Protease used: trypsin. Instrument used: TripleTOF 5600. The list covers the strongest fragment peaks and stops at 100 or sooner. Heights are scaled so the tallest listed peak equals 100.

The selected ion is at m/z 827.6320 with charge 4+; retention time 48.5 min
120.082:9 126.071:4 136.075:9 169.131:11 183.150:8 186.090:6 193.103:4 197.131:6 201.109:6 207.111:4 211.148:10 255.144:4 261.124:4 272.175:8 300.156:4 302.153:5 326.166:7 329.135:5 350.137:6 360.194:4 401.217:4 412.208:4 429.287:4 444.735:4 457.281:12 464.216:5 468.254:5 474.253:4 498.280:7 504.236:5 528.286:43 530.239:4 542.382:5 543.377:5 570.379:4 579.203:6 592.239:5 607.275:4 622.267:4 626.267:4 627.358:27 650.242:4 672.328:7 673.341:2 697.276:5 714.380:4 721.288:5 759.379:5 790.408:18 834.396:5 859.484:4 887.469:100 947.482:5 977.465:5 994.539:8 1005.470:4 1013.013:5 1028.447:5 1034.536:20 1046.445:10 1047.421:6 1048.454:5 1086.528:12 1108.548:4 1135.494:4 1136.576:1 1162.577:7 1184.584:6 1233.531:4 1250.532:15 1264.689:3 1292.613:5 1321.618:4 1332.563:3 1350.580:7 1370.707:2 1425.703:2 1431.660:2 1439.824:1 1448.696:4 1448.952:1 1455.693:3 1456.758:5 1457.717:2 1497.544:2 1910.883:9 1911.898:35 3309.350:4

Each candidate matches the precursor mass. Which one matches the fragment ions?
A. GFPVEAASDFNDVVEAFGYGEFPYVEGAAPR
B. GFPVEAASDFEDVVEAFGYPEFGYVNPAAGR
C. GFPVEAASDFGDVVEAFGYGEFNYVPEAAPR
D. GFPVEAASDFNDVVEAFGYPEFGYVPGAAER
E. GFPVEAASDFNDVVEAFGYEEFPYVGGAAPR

(E)

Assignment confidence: 99%
Annotated peaks:
  887.469 y9
  528.286 y6
  627.358 y7
  1034.536 y10
  790.408 y8
  1250.532 b12
  120.082 imm F
  136.075 imm Y
  272.175 y2
  672.328 b7
  1292.613 y12
  302.153 b3
  759.379 b8
  261.124 int. PY
  401.217 b4
  255.144 y2-NH3
  300.156 int. VEA
  1135.494 b11
  1448.696 b14
  1332.563 b13-NH3
  1455.693 y13
  1431.660 b14-NH3